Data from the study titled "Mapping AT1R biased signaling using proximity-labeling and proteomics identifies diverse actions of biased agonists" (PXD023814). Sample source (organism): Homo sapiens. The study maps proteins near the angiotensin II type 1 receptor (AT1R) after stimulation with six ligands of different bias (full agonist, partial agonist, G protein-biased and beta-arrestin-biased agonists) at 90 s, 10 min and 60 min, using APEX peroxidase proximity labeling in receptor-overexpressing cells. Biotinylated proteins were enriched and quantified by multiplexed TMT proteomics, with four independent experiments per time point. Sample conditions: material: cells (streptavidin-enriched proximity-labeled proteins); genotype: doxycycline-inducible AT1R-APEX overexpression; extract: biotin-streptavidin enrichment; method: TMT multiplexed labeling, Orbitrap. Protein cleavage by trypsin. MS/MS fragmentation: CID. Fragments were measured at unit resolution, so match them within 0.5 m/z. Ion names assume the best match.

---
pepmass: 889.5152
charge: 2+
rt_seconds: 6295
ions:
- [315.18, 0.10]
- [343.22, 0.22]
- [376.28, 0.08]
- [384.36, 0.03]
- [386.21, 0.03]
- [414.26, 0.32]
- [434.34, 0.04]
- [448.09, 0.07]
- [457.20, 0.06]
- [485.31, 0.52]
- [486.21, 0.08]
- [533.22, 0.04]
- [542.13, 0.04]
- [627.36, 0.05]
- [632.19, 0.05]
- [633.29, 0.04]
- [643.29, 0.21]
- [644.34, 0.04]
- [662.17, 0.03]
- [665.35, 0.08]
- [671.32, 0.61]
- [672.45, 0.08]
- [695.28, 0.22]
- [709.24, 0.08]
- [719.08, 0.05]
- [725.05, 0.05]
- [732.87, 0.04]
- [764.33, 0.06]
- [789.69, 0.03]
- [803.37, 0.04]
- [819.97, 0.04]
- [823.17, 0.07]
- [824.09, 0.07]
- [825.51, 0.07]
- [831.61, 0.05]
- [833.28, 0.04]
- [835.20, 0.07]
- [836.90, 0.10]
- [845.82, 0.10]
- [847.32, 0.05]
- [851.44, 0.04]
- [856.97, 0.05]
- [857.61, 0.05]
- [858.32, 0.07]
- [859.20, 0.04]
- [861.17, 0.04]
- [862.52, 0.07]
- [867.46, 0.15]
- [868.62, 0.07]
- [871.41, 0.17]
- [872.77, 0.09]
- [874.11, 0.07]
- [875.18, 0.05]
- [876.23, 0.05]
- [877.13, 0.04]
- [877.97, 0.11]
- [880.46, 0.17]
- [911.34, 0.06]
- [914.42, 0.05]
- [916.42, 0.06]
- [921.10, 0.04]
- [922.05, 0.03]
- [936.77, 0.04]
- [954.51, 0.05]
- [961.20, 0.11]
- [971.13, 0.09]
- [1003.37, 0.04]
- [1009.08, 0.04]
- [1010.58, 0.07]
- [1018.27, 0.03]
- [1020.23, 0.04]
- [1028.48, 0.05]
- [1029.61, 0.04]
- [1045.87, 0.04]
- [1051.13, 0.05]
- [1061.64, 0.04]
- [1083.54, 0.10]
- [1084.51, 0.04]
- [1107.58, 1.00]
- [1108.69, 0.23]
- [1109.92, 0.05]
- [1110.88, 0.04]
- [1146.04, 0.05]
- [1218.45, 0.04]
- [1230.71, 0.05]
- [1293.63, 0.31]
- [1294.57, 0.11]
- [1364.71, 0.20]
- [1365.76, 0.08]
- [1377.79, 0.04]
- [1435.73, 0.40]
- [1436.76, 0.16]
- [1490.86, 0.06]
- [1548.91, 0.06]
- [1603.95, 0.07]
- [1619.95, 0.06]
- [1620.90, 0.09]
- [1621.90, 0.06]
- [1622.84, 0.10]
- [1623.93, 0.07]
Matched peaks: [(1107.58, "y9"), (671.32, "b4"), (485.31, "b3"), (1435.73, "y12"), (414.26, "b2"), (1293.63, "y10"), (1108.69, "y9 isotope"), (695.28, "y5"), (343.22, "b1"), (643.29, "a4"), (1364.71, "y11"), (880.46, "parent-H2O++"), (1436.76, "y12 isotope"), (867.46, "b6"), (1294.57, "y10 isotope"), (315.18, "a1"), (1083.54, "b8"), (672.45, "b4 isotope"), (1365.76, "y11 isotope"), (486.21, "b3 isotope"), (868.62, "b6 isotope"), (1603.95, "b12"), (1010.58, "y8"), (457.20, "a3"), (1490.86, "b11"), (954.51, "b7"), (1230.71, "b9"), (1377.79, "b10"), (1084.51, "b8 isotope"), (386.21, "a2")]
Proposed sequence: [TMT6plex]-IAAWPVSEFFLIR - secure, 99%
Modifications: a TMT 6/10/11-plex tag on the N-terminus | Chemical formula: C85[13C]4H133N18[15N]O19 | Theoretical neutral mass: 1777.0130 Da | Intensity explained: 59% | Bond coverage: 12 of 12 | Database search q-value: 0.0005 | Protein's organism: Homo sapiens | Measured neutral mass: 1777.016 Da